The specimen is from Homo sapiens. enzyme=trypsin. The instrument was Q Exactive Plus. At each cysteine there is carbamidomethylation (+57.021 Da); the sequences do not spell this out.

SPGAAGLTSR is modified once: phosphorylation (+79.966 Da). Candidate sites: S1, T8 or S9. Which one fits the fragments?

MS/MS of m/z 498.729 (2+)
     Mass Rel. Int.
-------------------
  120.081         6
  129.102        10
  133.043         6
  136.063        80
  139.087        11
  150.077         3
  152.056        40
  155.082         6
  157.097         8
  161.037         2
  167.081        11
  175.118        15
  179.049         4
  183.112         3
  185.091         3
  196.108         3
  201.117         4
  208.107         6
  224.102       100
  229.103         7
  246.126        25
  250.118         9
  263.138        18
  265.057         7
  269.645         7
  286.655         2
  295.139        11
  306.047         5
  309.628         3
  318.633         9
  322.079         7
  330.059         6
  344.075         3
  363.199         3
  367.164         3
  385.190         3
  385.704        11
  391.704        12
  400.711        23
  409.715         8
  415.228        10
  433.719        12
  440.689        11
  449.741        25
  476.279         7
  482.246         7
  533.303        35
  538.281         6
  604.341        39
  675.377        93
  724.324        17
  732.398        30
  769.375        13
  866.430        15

The evidence from y5 at 533.303, y6 at 604.341 and y7 at 675.377 fits S1 and not T8. The modification must be on S1, not on S9, to fit y5 at 533.303, y6 at 604.341 and y7 at 675.377. S1 carries the modification: S[+79.9663]PGAAGLTSR.

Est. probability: 99%
Ions assigned: y1 (175.118), y3 (363.199), y4 (476.279), y5 (533.303), y6 (604.341), y7 (675.377), y8 (732.398), y9^2 (415.228), b2 (265.057), b3 (322.079), b2-H3PO4 (167.081), b3-H3PO4 (224.102), b4-H3PO4 (295.139), precursor-H3PO4^2 (449.741), int. PG (155.082)